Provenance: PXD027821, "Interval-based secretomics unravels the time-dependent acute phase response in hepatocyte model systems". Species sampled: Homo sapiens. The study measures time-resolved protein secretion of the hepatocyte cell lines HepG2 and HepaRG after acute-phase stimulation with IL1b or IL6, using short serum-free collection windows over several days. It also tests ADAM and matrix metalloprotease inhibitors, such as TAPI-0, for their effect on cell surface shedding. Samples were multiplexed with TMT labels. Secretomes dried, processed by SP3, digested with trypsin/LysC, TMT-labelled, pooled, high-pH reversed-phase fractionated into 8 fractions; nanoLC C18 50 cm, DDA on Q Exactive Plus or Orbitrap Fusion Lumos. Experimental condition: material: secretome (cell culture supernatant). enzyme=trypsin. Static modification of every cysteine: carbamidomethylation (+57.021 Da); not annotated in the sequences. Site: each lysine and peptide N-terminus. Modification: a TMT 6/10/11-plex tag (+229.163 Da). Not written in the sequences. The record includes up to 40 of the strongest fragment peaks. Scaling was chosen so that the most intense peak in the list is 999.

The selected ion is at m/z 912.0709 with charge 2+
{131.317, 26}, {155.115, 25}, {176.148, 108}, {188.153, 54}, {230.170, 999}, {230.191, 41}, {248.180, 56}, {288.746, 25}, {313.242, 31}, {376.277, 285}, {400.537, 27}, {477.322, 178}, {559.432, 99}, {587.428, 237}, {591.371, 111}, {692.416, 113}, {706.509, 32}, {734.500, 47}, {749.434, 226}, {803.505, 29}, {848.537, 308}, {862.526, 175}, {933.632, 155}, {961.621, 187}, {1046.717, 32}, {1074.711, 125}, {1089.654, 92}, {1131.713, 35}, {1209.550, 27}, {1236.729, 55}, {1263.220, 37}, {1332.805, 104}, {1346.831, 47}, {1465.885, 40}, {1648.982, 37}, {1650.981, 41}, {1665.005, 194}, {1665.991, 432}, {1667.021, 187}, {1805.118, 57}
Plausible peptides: {"KFNILGTNTK": "99%"}
Molecular formula: C75[13C]12H146N17[15N]3O21
Theoretical neutral mass: 1822.1285 Da
Intensity explained: 69%
Bonds covered: 9 of 9
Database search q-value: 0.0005
Measured neutral mass: 1822.127 Da
Order not shown by the fragments: none
Labelled peaks: {"intact tag": 230.170, "b3": 848.537, "y1": 376.277, "b1": 587.428, "y5": 749.434, "b4": 961.621, "y2": 477.322, "y6": 862.526, "a4": 933.632, "b5": 1074.711, "y4": 692.416, "y3": 591.371, "a1": 559.432, "y8": 1089.654, "y9": 1236.729, "b2": 734.500, "b8": 1346.831, "b6": 1131.713, "a2": 706.509, "a5": 1046.717}